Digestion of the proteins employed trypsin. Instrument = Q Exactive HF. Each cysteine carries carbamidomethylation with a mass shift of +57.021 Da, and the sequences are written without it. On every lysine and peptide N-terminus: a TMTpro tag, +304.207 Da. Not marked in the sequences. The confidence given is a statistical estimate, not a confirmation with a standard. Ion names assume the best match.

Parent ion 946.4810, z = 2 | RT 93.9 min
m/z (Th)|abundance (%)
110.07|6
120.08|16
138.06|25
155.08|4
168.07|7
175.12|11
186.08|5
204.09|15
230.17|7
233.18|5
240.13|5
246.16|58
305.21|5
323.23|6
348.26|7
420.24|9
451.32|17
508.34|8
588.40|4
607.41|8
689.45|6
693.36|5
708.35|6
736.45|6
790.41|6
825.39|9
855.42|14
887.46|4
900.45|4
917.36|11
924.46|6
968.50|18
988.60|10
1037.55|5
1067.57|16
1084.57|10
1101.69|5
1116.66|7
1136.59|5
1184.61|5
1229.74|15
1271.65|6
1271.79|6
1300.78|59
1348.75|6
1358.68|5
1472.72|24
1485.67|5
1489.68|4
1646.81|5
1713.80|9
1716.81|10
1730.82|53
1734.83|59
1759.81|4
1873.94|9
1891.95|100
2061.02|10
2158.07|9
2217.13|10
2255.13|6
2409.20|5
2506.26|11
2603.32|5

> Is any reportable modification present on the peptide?
No, none to report.

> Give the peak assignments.
ion	m/z
y1 +R	175.12
y2 +A	246.16
y7	825.39
y8 +V	924.46
y9 +L	1037.55
y10 +F	1184.61
y11 +S	1271.65
y12 +S	1358.68
y13 +N	1472.72
b1 +D	420.24
b4 +NSS	708.35
b5 +F	855.42
b6 +L	968.50
b7 +V	1067.57
b12	1646.81
b8-H2O	1136.59
precursor	1891.95
imm(F)	120.08
whole tag	305.21

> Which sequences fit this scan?
DNSSFLVSFMVDAR
ID confidence: confident, 99%

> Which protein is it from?
Ankyrin 2 (Ank2, F1M9N9), residues 955 to 968.